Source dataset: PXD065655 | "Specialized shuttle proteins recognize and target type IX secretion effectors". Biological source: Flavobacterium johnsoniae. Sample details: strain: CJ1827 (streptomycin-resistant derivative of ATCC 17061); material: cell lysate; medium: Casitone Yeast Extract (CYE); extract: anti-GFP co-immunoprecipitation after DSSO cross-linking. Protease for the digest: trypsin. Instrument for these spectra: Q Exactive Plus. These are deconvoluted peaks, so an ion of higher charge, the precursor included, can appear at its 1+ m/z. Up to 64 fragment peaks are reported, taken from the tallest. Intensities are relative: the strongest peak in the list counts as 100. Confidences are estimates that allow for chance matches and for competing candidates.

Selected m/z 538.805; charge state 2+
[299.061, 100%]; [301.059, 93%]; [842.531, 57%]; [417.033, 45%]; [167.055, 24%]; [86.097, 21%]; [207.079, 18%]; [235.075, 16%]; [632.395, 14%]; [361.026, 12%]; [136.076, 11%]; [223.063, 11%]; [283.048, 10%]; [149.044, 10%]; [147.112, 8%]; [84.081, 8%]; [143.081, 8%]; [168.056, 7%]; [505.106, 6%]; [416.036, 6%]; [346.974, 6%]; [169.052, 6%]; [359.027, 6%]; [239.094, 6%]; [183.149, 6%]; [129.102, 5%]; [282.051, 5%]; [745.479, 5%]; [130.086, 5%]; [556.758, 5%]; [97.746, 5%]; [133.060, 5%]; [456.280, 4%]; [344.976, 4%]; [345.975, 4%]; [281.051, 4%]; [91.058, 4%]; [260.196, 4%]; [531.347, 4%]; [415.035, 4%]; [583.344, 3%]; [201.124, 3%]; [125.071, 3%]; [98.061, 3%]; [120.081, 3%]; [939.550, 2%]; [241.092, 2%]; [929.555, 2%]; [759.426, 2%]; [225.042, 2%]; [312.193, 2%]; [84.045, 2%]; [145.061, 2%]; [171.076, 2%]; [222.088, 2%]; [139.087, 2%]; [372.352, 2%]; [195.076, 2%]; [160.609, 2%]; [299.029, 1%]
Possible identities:
1. M(+15.99)SPITSALLK (confident, 99%)
Modifications: oxidation on M1
Formula: C47H85N11O15S
Calculated monoisotopic mass: 1075.5947 Da
Matched intensity: 29%
Bond coverage: 7 of 9
Protein match: Carboxyl-terminal processing peptidase-3 (Fjoh_0972, A5FLB4)
Organism: Flavobacterium johnsoniae
Residues whose order the peaks leave open: S6-L8
Fragment ions:
y1	147.11
y2	260.20
y5	531.35
y6	632.40
y7	745.48
y8	842.53
y9	929.56
b2	235.08
y1-H2O	129.10
y1-NH3	130.09
y9-H2O++	456.28
b2-CH4SO	171.08
a2	207.08
int PIT	312.19
int PITSAL	583.34
imm(K-NH3)	84.08
imm(L/I)	86.10